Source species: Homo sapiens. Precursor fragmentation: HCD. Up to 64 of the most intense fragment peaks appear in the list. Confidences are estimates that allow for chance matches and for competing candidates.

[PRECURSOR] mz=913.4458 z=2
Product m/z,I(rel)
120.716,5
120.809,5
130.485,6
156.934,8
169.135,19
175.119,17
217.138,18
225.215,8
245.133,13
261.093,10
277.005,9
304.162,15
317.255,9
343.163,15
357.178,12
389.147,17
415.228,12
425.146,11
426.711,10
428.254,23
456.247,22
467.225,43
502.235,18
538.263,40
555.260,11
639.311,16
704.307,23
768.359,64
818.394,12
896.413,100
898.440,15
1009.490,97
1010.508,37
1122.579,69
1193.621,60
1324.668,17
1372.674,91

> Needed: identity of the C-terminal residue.
That is arginine (R).

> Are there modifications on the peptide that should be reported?
No reportable modification.

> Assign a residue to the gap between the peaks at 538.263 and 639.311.
The residue mass of threonine (T) is 101.048, which matches the gap of 101.048.

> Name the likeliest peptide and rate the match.
IMEQMALLQETAYER
Confidence: very high

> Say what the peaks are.
896.413 is y7 | 1009.490 is y8 | 1122.579 is y9 | 768.359 is y6 | 1193.621 is y10 | 467.225 is y3 | 538.263 is y4 | 704.307 is b6 | 217.138 is a2 | 502.235 is b4 | 175.119 is y1 | 389.147 is internal MEQ | 1324.668 is y11 | 639.311 is y5 | 304.162 is y2 | 245.133 is b2 | 261.093 is internal ME